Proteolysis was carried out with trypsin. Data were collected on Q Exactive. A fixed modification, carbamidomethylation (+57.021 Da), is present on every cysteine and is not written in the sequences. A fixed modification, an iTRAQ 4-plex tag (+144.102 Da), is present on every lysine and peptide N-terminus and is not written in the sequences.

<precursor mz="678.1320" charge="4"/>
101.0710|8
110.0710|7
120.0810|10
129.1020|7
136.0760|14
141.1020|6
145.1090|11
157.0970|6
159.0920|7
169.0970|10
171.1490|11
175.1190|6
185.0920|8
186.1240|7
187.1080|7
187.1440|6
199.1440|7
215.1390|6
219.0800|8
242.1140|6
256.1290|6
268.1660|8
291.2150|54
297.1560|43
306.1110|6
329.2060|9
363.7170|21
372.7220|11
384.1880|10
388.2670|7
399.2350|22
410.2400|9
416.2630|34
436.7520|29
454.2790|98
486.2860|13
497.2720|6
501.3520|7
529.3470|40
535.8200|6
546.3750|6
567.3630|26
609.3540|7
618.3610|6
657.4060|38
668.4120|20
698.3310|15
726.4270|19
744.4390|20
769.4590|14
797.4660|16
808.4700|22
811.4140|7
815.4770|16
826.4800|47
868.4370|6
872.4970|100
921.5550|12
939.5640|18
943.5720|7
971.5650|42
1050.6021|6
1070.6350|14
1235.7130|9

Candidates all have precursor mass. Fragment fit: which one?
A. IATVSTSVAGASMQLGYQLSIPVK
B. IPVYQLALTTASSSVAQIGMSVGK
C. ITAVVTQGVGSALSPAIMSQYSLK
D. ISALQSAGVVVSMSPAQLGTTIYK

Option D. b and y ions matched in the spectrum: 2 for A, 1 for B, 3 for C and 17 for D.

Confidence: 0.99
Peak labels: b8 = 872.4970, y2 = 454.2790, y1 = 291.2150, y6 = 826.4800, internal PAQ = 297.1560, b9 = 971.5650, b4 = 529.3470, b5 = 657.4060, b3 = 416.2630, y3 = 567.3630, y6-H2O = 808.4700, y4 = 668.4120, b6 = 744.4390, b6-H2O = 726.4270, y7 = 939.5640, b7 = 815.4770, b7-H2O = 797.4660, y5 = 769.4590, b10 = 1070.6350, Imm-Y = 136.0760, y7-H2O = 921.5550, internal VV-CO = 171.1490, tag ion = 145.1090, internal PA = 169.0970, internal SPAQ = 384.1880, internal PAQL = 410.2400, y10 = 1235.7130, internal SP = 185.0920, Imm-Q = 101.0710, internal SM = 219.0800, a9 = 943.5720, internal VV = 199.1440, y10-H2O++ = 609.3540, a4 = 501.3520, internal GV-CO = 129.1020, internal VS = 187.1080, a3 = 388.2670, internal SPA = 256.1290, internal TI = 215.1390, internal GV = 157.0970, y8-NH3 = 1050.6021, internal PA-CO = 141.1020, internal TI-CO = 187.1440, y10++ = 618.3610, internal SMS = 306.1110